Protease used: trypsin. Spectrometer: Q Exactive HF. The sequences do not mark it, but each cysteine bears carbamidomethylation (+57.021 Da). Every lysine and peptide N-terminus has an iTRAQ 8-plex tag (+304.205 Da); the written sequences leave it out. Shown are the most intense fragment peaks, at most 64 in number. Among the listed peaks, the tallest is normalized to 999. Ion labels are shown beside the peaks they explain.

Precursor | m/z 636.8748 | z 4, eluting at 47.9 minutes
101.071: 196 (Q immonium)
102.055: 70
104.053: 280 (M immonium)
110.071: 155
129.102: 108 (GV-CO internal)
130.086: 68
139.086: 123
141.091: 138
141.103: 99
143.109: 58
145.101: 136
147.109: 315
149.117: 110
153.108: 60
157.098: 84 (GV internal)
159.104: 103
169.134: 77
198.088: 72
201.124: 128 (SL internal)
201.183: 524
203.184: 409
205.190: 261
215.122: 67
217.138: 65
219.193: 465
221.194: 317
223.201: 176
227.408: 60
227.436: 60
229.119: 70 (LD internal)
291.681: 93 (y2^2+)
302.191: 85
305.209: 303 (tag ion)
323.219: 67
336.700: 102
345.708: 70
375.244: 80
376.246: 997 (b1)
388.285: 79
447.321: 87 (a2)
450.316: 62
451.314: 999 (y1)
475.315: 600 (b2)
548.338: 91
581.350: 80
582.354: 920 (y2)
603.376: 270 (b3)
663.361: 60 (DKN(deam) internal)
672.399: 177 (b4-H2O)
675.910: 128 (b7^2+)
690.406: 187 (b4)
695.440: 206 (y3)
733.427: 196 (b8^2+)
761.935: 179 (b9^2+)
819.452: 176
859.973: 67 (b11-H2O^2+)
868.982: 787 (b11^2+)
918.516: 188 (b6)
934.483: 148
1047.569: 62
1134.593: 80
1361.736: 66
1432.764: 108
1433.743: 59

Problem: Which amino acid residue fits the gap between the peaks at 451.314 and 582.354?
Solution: The spacing comes out at 131.040. That corresponds to methionine (M), residue mass 131.040.

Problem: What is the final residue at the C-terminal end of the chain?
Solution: K, lysine.

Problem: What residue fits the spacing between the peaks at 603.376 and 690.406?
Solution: The residue matching the gap of 87.030 is serine (S), residue mass 87.032.

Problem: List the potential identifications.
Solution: AVQSLDKN(deam)GVDLLMK (near certain, 99%)

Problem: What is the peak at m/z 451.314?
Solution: m/z 451.314 is due to y1, that is, the last residue (K), charge 1+.

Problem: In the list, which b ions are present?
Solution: b1, b2, b3, b4, b6, b7, b8, b9 and b11.